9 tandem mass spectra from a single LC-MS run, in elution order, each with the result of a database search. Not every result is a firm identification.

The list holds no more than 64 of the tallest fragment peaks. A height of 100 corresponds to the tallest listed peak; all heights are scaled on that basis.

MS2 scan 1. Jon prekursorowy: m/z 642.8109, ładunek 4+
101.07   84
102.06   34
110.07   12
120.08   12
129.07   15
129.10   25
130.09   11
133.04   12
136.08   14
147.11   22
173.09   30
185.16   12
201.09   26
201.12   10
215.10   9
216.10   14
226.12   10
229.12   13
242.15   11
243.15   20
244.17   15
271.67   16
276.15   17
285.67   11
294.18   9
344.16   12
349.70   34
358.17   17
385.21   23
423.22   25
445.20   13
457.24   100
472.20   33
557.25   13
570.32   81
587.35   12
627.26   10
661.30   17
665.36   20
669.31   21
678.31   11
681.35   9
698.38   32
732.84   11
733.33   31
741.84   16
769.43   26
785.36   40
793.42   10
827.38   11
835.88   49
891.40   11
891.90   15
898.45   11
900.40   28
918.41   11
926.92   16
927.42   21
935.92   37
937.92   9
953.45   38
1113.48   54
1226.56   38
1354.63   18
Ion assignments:
457.24,b4
101.07,imm Q
570.32,b5
835.88,y13^2+
785.36,y12^2+
935.92,y15^2+
102.06,imm E
349.70,b6^2+
698.38,b6
733.33,y11-NH3^2+
173.09,int AE-CO
900.40,y14^2+
769.43,b7
201.09,int AE
385.21,b7^2+
669.31,y10-NH3^2+
927.42,y15-NH3^2+
243.15,b2
1354.63,y10
358.17,b3
926.92,y15-H2O^2+
891.90,y14-NH3^2+
216.10,int SQ
445.20,int TSQQ
120.08,imm F
133.04,imm C(cam)
344.16,int SQQ
891.40,y14-H2O^2+
242.15,int LQ
732.84,y11-H2O^2+
898.45,b8
827.38,y13-NH3^2+
285.67,b5^2+
678.31,b17^3+
226.12,b2-NH3
681.35,b6-NH3
215.10,int DV
Top hit: NKDVLQAETSQQLC[Carbamidomethyl]C[Carbamidomethyl]Q[Deamidated]KFEKI
Confidence: possible
Close rivals: NKDVLQAETSQQ[Deamidated]LC[Carbamidomethyl]C[Carbamidomethyl]QKFEKI, unlikely; NKDVLQAETSQ[Deamidated]QLC[Carbamidomethyl]C[Carbamidomethyl]QKFEKI, unlikely

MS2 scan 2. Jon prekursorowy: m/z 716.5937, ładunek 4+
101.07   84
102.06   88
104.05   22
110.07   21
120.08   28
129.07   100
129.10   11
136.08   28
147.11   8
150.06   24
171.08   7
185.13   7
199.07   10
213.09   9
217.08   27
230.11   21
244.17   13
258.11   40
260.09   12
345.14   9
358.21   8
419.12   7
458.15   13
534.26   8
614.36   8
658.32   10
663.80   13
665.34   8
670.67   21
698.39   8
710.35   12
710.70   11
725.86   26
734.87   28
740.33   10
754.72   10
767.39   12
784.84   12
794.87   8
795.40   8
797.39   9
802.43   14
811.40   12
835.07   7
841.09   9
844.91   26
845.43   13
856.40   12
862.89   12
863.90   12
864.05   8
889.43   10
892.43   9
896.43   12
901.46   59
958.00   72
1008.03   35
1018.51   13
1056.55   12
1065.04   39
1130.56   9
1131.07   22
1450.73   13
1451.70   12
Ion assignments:
129.07,b2
102.06,imm E
101.07,a2
958.00,y17^2+
901.46,y16^2+
258.11,b3
1065.04,y19^2+
120.08,imm F
217.08,int ES
725.86,y13^2+
844.91,y15^2+
1131.07,y20^2+ iso1
104.05,imm M
110.07,imm H
230.11,a3
1450.73,y13
811.40,y22^3+
863.90,b17-H2O^2+
260.09,int SGD
1056.55,y19-NH3^2+
1130.56,y20^2+
345.14,b4
419.12,int GDMD
Top hit: GAESSGDMDVLLTHPSFTSESTKQ[Deamidated]PKL
Confidence: probable

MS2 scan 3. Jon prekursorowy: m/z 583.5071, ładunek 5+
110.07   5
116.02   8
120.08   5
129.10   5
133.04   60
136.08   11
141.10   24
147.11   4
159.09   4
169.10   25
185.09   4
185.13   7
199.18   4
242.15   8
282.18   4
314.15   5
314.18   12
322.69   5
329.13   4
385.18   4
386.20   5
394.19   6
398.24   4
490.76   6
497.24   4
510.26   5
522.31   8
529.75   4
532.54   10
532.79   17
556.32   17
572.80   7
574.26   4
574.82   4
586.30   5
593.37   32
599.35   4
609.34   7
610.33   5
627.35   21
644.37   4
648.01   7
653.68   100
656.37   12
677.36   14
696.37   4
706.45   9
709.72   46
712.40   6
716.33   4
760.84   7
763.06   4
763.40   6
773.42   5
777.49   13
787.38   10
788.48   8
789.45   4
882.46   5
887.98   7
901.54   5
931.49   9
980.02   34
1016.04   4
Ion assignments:
653.68,y18^3+
133.04,imm C(cam)
709.72,y20^3+
980.02,y18^2+
169.10,int PA
141.10,int PA-CO
627.35,b7
677.36,y19^3+
787.38,b8
931.49,y17^2+
242.15,b2
788.48,y7
887.98,y16^2+
609.34,b7-H2O
763.40,y21^3+ iso1
773.42,y13^2+
110.07,imm H
398.24,b4
763.06,y21^3+
185.09,int PS
Top hit: LQGVSAAC[Carbamidomethyl]PAPSSAAHQLEHLSAKLQ[Deamidated]KI
Confidence: probable
Close rivals: LQGVSAAC[Carbamidomethyl]PAPSSAAHQ[Deamidated]LEHLSAKLQKI, unlikely

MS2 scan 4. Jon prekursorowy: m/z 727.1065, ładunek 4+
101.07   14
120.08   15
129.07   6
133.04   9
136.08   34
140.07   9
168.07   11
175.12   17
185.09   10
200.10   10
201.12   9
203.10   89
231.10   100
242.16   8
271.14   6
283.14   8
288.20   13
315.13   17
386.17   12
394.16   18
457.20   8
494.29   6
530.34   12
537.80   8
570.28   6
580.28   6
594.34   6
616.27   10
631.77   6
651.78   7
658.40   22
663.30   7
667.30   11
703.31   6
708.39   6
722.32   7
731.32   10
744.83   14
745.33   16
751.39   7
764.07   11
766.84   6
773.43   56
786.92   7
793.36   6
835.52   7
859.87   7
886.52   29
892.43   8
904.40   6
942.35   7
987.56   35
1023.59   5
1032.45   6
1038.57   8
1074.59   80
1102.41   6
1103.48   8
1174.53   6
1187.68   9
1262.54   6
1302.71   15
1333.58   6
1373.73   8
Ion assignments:
231.10,b2
203.10,a2
136.08,imm Y
394.16,b3
315.13,int EQG
120.08,imm F
1302.71,y11
101.07,imm Q
288.20,y2
386.17,int EQGA
667.30,b12^2+
200.10,int GAA
731.32,b14^2+
1187.68,y10
722.32,b6-H2O
786.92,y15^2+
859.87,b17^2+
766.84,b15^2+
271.14,int GAAA
1262.54,b11
793.36,b16-H2O^2+
631.77,b11^2+
594.34,y10^2+
1333.58,b12
Top hit: TEYFAQHEQGAAAGAADISTLDQ[Deamidated]KLRL
Confidence: probable

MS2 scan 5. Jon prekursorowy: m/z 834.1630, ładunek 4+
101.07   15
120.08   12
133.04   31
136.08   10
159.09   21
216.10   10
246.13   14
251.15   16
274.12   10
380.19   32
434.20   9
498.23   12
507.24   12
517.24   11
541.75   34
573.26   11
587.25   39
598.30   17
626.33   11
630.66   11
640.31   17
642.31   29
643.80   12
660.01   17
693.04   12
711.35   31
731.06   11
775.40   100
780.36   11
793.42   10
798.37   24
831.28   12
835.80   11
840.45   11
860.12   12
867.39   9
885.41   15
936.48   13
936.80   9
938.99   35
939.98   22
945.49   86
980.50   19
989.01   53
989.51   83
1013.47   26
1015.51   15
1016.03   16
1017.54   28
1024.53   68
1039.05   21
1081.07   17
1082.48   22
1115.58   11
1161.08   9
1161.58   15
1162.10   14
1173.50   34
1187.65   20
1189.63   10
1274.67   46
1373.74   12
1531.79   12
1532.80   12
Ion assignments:
945.49,y18^2+
989.51,y19^2+ iso1
1024.53,y20^2+
989.01,y19^2+
1274.67,y12
587.25,b10^2+
1173.50,b10
380.19,b3
133.04,imm C(cam)
711.35,b6
1017.54,y9
1013.47,b9
798.37,b7
1187.65,y11
980.50,y19-NH3^2+
1081.07,y21^2+
640.31,b5
251.15,b2
1161.58,y22^2+ iso1
885.41,b8
101.07,imm Q
246.13,int C[Carbamidomethyl]I-CO
936.48,y18-H2O^2+
498.23,b9-H2O^2+
507.24,b9^2+
1373.74,y13
643.80,b11^2+
120.08,imm F
780.36,b7-H2O
517.24,int PNFGT
630.66,y18^3+
136.08,imm Y
216.10,int SQ
274.12,int C[Carbamidomethyl]I
867.39,b8-H2O
434.20,b8-H2O^2+
1161.08,y22^2+
Top hit: LHEPYASSQC[Carbamidomethyl]IASPNFGTVSGLKPASMLEKN
Confidence: confident

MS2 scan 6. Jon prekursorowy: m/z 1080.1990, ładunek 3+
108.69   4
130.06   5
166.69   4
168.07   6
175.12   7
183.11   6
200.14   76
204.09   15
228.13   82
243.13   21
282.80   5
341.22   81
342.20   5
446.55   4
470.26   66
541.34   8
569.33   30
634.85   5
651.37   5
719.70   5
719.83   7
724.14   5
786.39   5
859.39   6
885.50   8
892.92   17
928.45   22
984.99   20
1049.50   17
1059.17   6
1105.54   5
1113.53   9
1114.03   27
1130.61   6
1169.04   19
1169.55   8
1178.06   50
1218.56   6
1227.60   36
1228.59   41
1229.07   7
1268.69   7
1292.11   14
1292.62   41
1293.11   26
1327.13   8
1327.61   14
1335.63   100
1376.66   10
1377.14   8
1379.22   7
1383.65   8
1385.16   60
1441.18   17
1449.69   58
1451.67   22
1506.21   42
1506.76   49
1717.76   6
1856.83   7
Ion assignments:
1335.63,y23^2+
228.13,b2
341.22,b3
200.14,a2
470.26,b4
1385.16,y24^2+
1449.69,y25^2+
1178.06,y20^2+
1506.21,y26^2+
1227.60,y21^2+
569.33,b5
928.45,y16^2+
243.13,int LE
984.99,y17^2+
1169.04,b21-H2O^2+
1441.18,y25-NH3^2+
892.92,y15^2+
1049.50,y18^2+
1292.11,y22^2+
1376.66,y24-NH3^2+
1113.53,y19^2+
1169.55,y20-NH3^2+
1327.13,y23-NH3^2+
Top hit: NLLEVSEVEQELAC[Carbamidomethyl]QN[Deamidated]DHSSALQNIKRL
Confidence: unlikely
Close rivals: NLLEVSEVEQELAC[Carbamidomethyl]QNDHSSALQN[Deamidated]IKRL, unlikely; NLLEVSEVEQELAC[Carbamidomethyl]QNDHSSALQ[Deamidated]NIKRL, unlikely; NLLEVSEVEQELAC[Carbamidomethyl]Q[Deamidated]NDHSSALQNIKRL, unlikely

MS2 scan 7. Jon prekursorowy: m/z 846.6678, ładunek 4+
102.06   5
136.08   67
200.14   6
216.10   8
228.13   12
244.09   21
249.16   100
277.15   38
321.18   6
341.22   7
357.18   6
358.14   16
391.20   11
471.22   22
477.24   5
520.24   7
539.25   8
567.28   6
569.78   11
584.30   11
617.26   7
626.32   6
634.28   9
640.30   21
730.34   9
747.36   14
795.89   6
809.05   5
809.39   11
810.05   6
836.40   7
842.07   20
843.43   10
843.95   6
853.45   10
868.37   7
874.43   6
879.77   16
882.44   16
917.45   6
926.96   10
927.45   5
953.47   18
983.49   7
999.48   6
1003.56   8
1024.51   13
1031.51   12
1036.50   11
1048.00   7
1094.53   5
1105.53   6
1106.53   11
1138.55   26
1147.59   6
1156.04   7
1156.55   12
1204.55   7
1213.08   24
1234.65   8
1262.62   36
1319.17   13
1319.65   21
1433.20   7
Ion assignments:
249.16,a2
136.08,imm Y
277.15,b2
1262.62,y23^2+
1138.55,y11
1213.08,y22^2+
471.22,int INEN
244.09,int NE
842.07,y23^3+
879.77,y24^3+
358.14,int NEN
747.36,b6
1319.17,y24^2+
228.13,int IN
1156.55,y21^2+ iso1
569.78,y11^2+
391.20,b3
809.39,y22^3+ iso1
1036.50,y28^3+
843.43,b7-NH3
926.96,y17^2+
634.28,b5
730.34,b6-NH3
1234.65,y12-NH3
983.49,y18^2+
341.22,int NLI
617.26,b5-NH3
520.24,b4
1204.55,y22-NH3^2+
1156.04,y21^2+
1105.53,y20^2+
626.32,y12^2+
200.14,int AK
917.45,y25^3+
809.05,y22^3+
102.06,imm E
Top hit: YINENLIVNTDELGRDC[Carbamidomethyl]LIN[Deamidated]AAKTSMSSKI
Confidence: probable

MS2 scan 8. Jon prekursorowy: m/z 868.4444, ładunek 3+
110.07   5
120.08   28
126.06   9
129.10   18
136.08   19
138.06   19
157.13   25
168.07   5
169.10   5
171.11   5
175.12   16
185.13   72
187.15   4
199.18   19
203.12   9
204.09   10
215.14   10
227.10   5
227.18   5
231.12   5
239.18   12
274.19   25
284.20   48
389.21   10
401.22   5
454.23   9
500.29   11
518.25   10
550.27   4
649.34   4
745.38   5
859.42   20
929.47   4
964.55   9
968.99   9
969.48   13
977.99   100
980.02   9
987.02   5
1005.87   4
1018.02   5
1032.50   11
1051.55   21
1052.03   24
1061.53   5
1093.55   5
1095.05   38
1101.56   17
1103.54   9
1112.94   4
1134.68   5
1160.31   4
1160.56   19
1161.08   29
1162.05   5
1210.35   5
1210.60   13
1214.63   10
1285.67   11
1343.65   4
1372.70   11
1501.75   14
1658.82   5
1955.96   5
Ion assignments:
977.99,y18^2+
185.13,b2
284.20,b3
1095.05,y20^2+
120.08,imm F
157.13,a2
1051.55,b20^2+
1160.56,y21^2+
969.48,y18-NH3^2+
454.23,int PAEGV
203.12,int VM-CO
968.99,y18-H2O^2+
169.10,int PA
231.12,int VM
987.02,b19^2+
171.11,int AV
1955.96,b19-NH3
929.47,y17^2+
649.34,b6
Top hit: IAVMSFPAEGVESALKN[Deamidated]NIEDVRL
Confidence: possible
Close rivals: IAVMSFPAEGVESALKNN[Deamidated]IEDVRL, possible

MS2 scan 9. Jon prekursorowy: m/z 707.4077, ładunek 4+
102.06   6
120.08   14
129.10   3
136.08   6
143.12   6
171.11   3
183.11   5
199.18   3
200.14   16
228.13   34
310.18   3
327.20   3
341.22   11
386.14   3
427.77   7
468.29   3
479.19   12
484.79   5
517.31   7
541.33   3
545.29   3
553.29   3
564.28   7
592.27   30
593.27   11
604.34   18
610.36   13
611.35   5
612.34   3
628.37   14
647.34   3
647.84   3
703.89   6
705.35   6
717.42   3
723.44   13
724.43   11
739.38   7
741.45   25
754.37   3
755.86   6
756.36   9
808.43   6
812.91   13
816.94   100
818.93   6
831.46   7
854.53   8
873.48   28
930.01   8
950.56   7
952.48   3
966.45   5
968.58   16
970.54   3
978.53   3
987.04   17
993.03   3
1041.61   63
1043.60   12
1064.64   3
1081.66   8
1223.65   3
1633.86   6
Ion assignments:
816.94,y15^2+
228.13,b2
592.27,int PEDHI
873.48,y16^2+
741.45,b7
987.04,y18^2+
200.14,a2
968.58,b9
628.37,b6
723.44,b7-H2O
610.36,b6-H2O
1043.60,y19^2+
479.19,int PEDH
341.22,int LIN
724.43,b7-NH3
1081.66,b10
854.53,b8
950.56,b9-H2O
808.43,y15-NH3^2+
102.06,imm E
611.35,b6-NH3
310.18,b3-NH3
327.20,b3
978.53,y18-NH3^2+
1064.64,b10-NH3
Top hit: QVVSTLLINIIPEDHIPLN[Deamidated]LSGKAKI
Confidence: probable

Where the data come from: The sample was taken from Homo sapiens. Recorded for this sample: strain: Jurkat; extract: K-GG peptide immunoprecipitation; method: SILAC triple labelling (light/medium/heavy), basic reversed-phase fractionation; fraction: basic reversed-phase fraction 7. The fragmentation method was HCD.